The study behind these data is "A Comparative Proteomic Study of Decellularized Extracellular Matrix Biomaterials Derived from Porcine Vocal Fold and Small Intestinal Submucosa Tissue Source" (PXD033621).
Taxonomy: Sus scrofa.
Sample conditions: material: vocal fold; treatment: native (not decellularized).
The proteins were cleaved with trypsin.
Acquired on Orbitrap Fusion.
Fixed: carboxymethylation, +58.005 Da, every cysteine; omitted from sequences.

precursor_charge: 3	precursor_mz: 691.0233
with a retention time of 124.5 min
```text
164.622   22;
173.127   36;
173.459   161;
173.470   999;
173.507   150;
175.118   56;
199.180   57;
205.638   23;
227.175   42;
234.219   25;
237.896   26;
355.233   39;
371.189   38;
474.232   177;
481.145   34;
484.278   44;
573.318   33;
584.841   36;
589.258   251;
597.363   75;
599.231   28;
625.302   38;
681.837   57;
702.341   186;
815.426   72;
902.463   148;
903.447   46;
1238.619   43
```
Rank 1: LLQEILENSESLLDSPDR
Confidence in the match: 99%
PTMs: none
Intensity explained: 40%
Bonds covered: 10 of 17
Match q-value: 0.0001
Observed mass: 2070.048 Da
Peak annotations: y5 = 589.258; y6 = 702.341; y4 = 474.232; y8 = 902.463; b5 = 597.363; y7 = 815.426; a2 = 199.180; y1 = 175.118; b4 = 484.278; b11-H2O = 1238.619; b2 = 227.175; b3 = 355.233